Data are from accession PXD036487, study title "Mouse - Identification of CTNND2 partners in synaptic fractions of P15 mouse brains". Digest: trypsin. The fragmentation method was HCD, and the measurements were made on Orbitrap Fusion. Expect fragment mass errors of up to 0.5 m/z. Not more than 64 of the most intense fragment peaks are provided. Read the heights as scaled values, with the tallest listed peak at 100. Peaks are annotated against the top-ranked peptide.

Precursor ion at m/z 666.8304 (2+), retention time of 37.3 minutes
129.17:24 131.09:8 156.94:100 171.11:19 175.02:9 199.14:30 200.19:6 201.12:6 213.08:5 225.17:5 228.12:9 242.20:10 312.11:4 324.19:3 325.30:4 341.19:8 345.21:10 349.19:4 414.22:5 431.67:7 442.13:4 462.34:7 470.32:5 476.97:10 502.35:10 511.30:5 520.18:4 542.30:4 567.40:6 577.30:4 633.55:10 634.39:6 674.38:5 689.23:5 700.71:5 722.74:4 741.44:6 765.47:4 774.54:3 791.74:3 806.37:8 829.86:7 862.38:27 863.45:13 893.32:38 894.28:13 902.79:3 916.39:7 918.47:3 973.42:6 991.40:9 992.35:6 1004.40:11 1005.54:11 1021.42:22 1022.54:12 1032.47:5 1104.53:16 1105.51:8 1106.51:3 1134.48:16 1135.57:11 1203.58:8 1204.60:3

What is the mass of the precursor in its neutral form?
First m/z − 1.00728, then × 2: 1331.646 Da.

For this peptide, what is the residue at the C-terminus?
Residue: arginine (R).

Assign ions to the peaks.
156.94 -> y1-H2O, 171.11 -> a2, 175.02 -> y1, 199.14 -> b2, 312.11 -> b3, 349.19 -> y3, 462.34 -> y4, 502.35 -> y9-H2O++, 511.30 -> y9++, 577.30 -> y5, 674.38 -> y6-H2O, 806.37 -> y7, 893.32 -> y8, 894.28 -> y8 M+1, 1004.40 -> y9-NH3, 1021.42 -> y9, 1022.54 -> y9 M+1, 1134.48 -> y10, 1135.57 -> y10 M+1

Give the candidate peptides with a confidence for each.
- VVIQSNDDIACR: 99%

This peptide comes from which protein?
Ubiquitin carboxyl-terminal hydrolase 9X (Usp9x, P70398), residues 777 to 788.

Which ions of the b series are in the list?
b2 and b3.